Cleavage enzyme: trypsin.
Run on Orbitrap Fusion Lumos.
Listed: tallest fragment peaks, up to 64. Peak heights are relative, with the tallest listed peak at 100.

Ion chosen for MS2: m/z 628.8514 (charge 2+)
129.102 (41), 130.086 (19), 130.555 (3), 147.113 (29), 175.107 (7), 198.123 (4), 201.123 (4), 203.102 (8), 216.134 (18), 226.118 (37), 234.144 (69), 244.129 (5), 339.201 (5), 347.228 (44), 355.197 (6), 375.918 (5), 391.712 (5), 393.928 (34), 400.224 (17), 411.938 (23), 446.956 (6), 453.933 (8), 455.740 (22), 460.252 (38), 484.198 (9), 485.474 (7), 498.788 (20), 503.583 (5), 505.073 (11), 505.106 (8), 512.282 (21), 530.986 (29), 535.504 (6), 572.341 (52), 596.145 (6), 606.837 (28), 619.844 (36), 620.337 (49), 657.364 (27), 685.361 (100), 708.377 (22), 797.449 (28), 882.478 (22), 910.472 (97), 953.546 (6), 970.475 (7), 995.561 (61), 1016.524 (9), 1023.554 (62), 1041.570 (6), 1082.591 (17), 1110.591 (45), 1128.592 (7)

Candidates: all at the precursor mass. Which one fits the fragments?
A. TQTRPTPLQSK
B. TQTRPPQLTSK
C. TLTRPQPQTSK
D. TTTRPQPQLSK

D.

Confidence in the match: very strong
Peak labels: 685.36 (b6) | 910.47 (b8) | 234.14 (y2) | 1023.55 (b9) | 995.56 (a9) | 572.34 (y5) | 620.34 (parent-NH3²⁺) | 1110.59 (b10) | 347.23 (y3) | 129.10 (y1-H2O) | 460.25 (b4) | 226.12 (internal-PQ) | 619.84 (parent-H2O²⁺) | 147.11 (y1) | 797.45 (y7) | 657.36 (a6) | 882.48 (a8) | 455.74 (b8²⁺) | 512.28 (b9²⁺) | 130.09 (y1-NH3) | 216.13 (y2-H2O) | 1082.59 (a10) | 203.10 (b2) | 175.11 (a2) | 953.55 (y8) | 391.71 (b7²⁺) | 339.20 (internal-PQL) | 198.12 (internal-PQ-CO) | 201.12 (internal-LS)